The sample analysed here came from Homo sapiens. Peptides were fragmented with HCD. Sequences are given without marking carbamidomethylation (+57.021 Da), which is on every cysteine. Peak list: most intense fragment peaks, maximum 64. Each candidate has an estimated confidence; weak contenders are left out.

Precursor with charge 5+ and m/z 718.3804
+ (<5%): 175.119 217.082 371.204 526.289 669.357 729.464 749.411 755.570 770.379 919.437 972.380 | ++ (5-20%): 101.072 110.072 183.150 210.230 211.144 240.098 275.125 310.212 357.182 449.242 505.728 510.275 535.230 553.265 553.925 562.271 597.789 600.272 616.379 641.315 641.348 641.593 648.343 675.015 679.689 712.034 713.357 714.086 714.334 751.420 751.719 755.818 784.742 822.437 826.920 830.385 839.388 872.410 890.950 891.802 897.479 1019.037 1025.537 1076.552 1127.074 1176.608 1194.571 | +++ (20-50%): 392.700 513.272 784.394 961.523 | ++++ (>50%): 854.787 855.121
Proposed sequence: HHPPMIALQPLVTDDPTQVHHHQEVILVQTR picked at isotope +1 (prob. 90%)
Modified residues: none; Molecular formula: C159H252N48O45S; Residues the ladder does not order: P3-M5, P16-V25, L27-T30
Fragment ions: 101.072 is imm. Q | 110.072 is imm. H | 175.119 is y1 | 183.150 is int(PL-CO) | 211.144 is int(PL) | 217.082 is int(TD) | 275.125 is b2 | 310.212 is int(PLV) | 357.182 is b6++ | 392.700 is b7++ | 449.242 is b8++ | 510.275 is int(PPMIA) | 513.272 is b9++ | 526.289 is int(PLVTD) | 600.272 is b5 | 616.379 is y5 | 641.315 is int(PLVTDD) | 641.348 is y16+++ | 679.689 is y17+++ | 713.357 is b6 | 729.464 is y6 | 751.719 is y19+++ | 784.394 is b7 | 784.742 is y20+++ | 822.437 is y21+++ | 854.787 is y22+++ | 855.121 is y22+++ M+1 | 897.479 is b8 | 961.523 is y16++ | 1019.037 is y17++ | 1025.537 is b9 | 1076.552 is y18++ | 1127.074 is y19++ | 1176.608 is y20++